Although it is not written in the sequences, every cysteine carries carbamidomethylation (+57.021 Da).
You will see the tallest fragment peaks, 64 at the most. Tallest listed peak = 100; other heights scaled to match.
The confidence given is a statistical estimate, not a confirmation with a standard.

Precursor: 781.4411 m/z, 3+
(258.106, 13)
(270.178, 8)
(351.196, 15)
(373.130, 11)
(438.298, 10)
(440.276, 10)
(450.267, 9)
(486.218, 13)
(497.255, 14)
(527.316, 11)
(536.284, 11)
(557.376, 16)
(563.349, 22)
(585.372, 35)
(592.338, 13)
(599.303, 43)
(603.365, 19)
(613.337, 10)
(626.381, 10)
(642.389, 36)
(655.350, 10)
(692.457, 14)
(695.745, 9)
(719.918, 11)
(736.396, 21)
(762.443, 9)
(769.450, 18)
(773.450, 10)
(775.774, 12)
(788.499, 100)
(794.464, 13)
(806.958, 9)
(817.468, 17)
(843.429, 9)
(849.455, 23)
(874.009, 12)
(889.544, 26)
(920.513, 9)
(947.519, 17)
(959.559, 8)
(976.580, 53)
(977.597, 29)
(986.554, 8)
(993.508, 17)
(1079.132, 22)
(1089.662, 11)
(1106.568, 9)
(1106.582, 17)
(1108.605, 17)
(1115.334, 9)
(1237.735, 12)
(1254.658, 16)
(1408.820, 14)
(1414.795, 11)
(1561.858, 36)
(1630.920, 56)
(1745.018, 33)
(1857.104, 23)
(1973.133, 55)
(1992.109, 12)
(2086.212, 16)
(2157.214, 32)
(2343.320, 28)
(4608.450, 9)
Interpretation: GEALDLLHGSLFLSTPKIVFGK, probability 99%
PTMs: none; Molecular formula: C110H176N26O30; Calculated mass: 2341.3046 Da; Precursor error: -1.3 ppm; Matched intensity: 44%; Bond coverage: 15 of 21; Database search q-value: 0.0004; Protein: L-lactate dehydrogenase C chain (Ldhc, P00342); Observed mass: 2341.301 Da; Residues the ladder does not order: G1-A3, G9-S10, P16-K17, F20-K22
Peaks accounted for:
- y3, 351.20
- y4, 450.27
- y5, 563.35
- y7, 788.50
- y8, 889.54
- y9, 976.58
- y10, 1089.66
- y15, 1630.92
- y17, 1857.10
- y18(2+), 986.55
- b3, 258.11
- b5, 486.22
- b6, 599.30
- b8, 849.46
- b10, 993.51
- b10(2+), 497.26
- b11, 1106.58
- b19, 1992.11
- y9-NH3, 959.56
- y15-H2O(2+), 806.96
- prec-NH3(3+), 775.77
- internal-PKIVF, 585.37

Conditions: Origin (species): Mus musculus. Conditions of this sample: material: sperm from caudal epididymis; time: 8 weeks old; multiplexed genotypes: Tmem232 knockout and wild type. The enzyme used for digestion was trypsin. Data were collected on timsTOF Pro. Fragment peaks have been charge-reduced to 1+ wherever their charge could be determined.